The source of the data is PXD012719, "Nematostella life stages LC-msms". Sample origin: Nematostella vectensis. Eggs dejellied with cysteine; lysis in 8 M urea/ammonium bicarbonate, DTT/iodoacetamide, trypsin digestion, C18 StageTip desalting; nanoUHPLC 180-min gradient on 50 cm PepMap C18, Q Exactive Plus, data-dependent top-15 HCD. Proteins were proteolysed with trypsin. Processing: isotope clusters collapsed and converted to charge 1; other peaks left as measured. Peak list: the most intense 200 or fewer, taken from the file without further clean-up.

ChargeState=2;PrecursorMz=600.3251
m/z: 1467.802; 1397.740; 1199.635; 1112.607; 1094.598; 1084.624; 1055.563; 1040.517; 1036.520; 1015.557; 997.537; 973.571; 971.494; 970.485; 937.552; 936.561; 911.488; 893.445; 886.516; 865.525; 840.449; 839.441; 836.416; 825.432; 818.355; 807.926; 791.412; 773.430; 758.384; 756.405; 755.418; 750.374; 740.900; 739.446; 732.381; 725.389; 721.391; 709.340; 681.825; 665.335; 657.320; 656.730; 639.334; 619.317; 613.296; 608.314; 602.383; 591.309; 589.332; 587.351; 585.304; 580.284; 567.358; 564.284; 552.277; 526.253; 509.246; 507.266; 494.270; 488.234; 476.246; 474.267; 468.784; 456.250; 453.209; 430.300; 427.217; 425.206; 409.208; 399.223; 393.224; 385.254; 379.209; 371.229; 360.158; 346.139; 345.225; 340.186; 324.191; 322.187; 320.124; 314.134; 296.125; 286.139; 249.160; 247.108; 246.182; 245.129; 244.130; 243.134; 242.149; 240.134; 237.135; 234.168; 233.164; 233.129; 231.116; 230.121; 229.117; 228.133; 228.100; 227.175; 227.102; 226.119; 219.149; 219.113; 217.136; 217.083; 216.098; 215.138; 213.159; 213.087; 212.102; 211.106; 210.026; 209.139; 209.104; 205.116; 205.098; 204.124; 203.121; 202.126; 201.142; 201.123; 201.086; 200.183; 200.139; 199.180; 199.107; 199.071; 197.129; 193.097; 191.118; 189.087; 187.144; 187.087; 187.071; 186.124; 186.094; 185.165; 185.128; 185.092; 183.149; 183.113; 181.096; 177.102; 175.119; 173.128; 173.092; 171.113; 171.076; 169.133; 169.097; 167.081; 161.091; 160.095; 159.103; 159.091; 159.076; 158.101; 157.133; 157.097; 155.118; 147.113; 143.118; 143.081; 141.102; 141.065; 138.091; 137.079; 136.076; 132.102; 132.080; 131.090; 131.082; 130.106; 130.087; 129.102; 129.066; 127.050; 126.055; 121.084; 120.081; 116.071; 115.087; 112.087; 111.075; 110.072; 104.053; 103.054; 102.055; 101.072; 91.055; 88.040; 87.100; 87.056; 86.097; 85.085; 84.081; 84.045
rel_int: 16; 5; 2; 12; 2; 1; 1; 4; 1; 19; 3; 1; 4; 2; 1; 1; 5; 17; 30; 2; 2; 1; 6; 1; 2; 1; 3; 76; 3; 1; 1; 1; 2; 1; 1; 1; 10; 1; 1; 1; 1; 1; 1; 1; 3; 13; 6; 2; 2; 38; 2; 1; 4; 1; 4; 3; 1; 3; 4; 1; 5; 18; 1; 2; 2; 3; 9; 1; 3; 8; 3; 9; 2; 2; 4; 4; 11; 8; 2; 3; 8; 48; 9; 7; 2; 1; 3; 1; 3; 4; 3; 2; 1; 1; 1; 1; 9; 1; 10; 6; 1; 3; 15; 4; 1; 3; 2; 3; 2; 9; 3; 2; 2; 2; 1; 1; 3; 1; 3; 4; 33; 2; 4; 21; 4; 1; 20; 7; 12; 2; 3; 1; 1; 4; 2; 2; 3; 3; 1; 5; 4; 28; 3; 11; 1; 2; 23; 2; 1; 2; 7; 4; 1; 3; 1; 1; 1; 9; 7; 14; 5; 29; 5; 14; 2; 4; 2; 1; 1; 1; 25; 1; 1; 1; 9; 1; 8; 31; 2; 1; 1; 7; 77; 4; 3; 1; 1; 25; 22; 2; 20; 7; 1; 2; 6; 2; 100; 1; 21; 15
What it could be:
1) SPELWLEAVR - 99%
Modifications: none; Precursor error: +0.9 ppm; Explained intensity: 44%; Backbone bonds with an ion: 8 of 9; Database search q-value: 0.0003; Protein's organism: Nematostella vectensis; Neutral mass: 1198.636 Da; Order not fixed by the main ion series: A8-V9
Fragment matches: [(84.05, "imm. E-H2O"), (86.10, "imm. L/I"), (87.10, "imm. L/I isotope"), (102.06, "imm. E"), (112.09, "imm. R-NH3"), (143.12, "AV-CO internal"), (157.10, "a2"), (159.09, "imm. W"), (160.10, "imm. W isotope"), (167.08, "b2-H2O"), (171.11, "AV internal"), (173.09, "EA-CO internal"), (175.12, "y1"), (185.09, "b2"), (186.09, "b2 isotope"), (199.11, "PE-CO internal"), (201.09, "EA internal"), (215.14, "EL-CO internal"), (227.10, "PE internal"), (243.13, "EL internal"), (286.14, "a3"), (296.13, "b3-H2O"), (314.13, "b3"), (340.19, "PEL internal"), (345.23, "y3"), (399.22, "a4"), (409.21, "b4-H2O"), (427.22, "b4"), (474.27, "y4"), (585.30, "a5"), (587.35, "y5"), (613.30, "b5"), (755.42, "y6-H2O"), (756.41, "y6-NH3"), (773.43, "y6"), (886.52, "y7"), (997.54, "y8-H2O"), (1015.56, "y8"), (1094.60, "y9-H2O"), (1112.61, "y9"), (1199.64, "precursor")]